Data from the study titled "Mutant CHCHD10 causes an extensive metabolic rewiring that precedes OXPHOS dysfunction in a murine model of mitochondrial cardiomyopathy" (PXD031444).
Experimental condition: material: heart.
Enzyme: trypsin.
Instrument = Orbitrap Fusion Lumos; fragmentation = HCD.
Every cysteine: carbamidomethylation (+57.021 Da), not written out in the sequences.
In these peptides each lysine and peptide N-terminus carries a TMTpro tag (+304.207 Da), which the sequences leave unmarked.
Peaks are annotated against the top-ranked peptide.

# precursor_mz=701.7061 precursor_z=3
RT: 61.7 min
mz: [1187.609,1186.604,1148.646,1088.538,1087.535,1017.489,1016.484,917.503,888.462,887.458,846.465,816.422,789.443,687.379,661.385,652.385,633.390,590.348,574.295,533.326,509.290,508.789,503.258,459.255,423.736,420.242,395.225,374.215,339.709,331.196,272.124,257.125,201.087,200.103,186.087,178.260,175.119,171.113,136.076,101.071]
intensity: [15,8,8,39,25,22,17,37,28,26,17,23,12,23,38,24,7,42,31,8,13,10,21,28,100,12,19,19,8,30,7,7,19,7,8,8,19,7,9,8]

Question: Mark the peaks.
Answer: 101.071: imm. Q, 171.113: LG internal, 175.119: y1, 186.087: QG internal, 200.103: AQ internal, 201.087: AE internal, 257.125: GAQ internal, 272.124: AEA internal, 374.215: y3, 420.242: b1, 503.258: y4, 533.326: b2, 574.295: y5, 590.348: b3, 633.390: a4, 661.385: b4, 687.379: y6, 789.443: b5, 816.422: y7, 846.465: b6, 887.458: y8, 888.462: y8 13C, 917.503: b7, 1087.535: y10, 1186.604: y11

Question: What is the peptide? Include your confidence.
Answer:
1) DLGAQGAVAEAELAEAQR (99%)